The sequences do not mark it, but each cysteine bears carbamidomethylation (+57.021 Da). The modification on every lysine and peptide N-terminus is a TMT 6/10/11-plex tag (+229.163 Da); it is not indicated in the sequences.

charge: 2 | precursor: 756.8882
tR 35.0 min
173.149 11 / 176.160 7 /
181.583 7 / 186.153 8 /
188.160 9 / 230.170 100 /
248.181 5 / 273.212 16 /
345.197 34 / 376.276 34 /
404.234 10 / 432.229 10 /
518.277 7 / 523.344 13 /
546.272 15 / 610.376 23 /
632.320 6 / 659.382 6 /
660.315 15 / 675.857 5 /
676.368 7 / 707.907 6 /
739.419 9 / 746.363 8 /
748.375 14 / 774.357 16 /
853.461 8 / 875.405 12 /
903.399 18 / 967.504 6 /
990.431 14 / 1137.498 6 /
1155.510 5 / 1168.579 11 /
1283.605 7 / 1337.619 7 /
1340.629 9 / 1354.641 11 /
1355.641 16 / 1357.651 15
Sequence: DSNNNESFK (high, 99%)
Modifications: only the fixed ones | Formula: C58[13C]8H103N15[15N]2O23 | Calculated mass: 1511.7622 Da | Share of listed intensity explained: 71% | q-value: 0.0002 | From protein: Probable ATP-dependent 6-phosphofructokinase (PF3D7_0915400, Q8I2Z8) | Residues: 167-175 | Taxon: Plasmodium falciparum
Identified fragments:
173.149 11 (n/a) / 176.160 7 (n/a) /
181.583 7 (n/a) / 186.153 8 (n/a) /
188.160 9 (n/a) / 230.170 100 (whole tag) /
248.181 5 (n/a) / 273.212 16 (n/a) /
345.197 34 (b1) / 376.276 34 (y1) /
404.234 10 (a2) / 432.229 10 (b2) /
518.277 7 (a3) / 523.344 13 (y2) /
546.272 15 (b3) / 610.376 23 (y3) /
632.320 6 (a4) / 659.382 6 (n/a) /
660.315 15 (b4) / 675.857 5 (n/a) /
676.368 7 (n/a) / 707.907 6 (n/a) /
739.419 9 (y4) / 746.363 8 (a5) /
748.375 14 (precursor-NH3++) / 774.357 16 (b5) /
853.461 8 (y5) / 875.405 12 (a6) /
903.399 18 (b6) / 967.504 6 (y6) /
990.431 14 (b7) / 1137.498 6 (b8) /
1155.510 5 (n/a) / 1168.579 11 (y8) /
1283.605 7 (n/a) / 1337.619 7 (n/a) /
1340.629 9 (n/a) / 1354.641 11 (n/a) /
1355.641 16 (n/a) / 1357.651 15 (n/a)

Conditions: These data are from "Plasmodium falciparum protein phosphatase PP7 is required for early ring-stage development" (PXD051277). Source species: Plasmodium falciparum 3D7. Sample details: strain: 3D7 DiCre PP7-HA:loxP; material: schizonts (saponin-lysed parasite pellet); medium: RPMI 1640 with Albumax II in human erythrocytes; extract: SMOAC phosphopeptide enrichment, basic reversed-phase fractionation; tmt channels: vehicle (DMSO) vs rapamycin-induced PP7 disruption, 5 each; fraction: fraction 4. Cleavage enzyme: trypsin. Acquired on Orbitrap Eclipse with HCD.